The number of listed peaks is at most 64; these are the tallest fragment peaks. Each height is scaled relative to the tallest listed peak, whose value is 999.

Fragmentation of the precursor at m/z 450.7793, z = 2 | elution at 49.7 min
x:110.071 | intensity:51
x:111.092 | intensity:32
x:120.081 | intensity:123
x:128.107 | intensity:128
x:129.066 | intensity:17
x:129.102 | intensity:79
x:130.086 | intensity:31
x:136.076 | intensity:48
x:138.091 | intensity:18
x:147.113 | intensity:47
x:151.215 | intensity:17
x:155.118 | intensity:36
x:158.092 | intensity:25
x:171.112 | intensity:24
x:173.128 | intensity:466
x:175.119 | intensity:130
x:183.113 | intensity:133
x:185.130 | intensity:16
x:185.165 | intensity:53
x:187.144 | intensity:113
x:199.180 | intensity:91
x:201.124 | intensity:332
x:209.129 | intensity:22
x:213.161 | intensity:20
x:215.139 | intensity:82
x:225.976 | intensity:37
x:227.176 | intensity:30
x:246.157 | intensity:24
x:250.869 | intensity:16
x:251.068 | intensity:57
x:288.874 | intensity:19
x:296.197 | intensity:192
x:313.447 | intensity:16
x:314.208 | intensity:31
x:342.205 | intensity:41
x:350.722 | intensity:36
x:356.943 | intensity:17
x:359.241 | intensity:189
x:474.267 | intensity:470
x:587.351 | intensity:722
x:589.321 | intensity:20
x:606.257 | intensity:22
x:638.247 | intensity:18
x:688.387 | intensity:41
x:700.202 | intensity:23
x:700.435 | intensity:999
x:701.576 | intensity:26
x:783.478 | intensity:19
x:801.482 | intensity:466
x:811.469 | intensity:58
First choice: VTLLDLAR (confident, 99%)
Elemental formula: C40H73N11O12
Theoretical neutral mass: 899.5440 Da
Precursor error: +0.0 ppm
Backbone bonds with an ion: 7 of 7
Neutral mass: 899.544 Da
Order not fixed by the main ion series: none
Interpreted peaks: y1-NH3 = 158.092, a2 = 173.128, y1 = 175.119, b2-H2O = 183.113, LA internal = 185.130, TL-CO internal = 187.144, LL-CO internal = 199.180, b2 = 201.124, TL internal = 215.139, LL internal = 227.176, y2 = 246.157, b3-H2O = 296.197, b3 = 314.208, y6-NH3 2+ = 342.205, y6 2+ = 350.722, y3 = 359.241, y4 = 474.267, y5 = 587.351, y6 = 700.435, y7-H2O = 783.478, y7 = 801.482

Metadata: The biological source of the sample is Scophthalmus maximus. The proteins were cleaved with trypsin. Note that the data were acquired on Q Exactive HF with HCD fragmentation.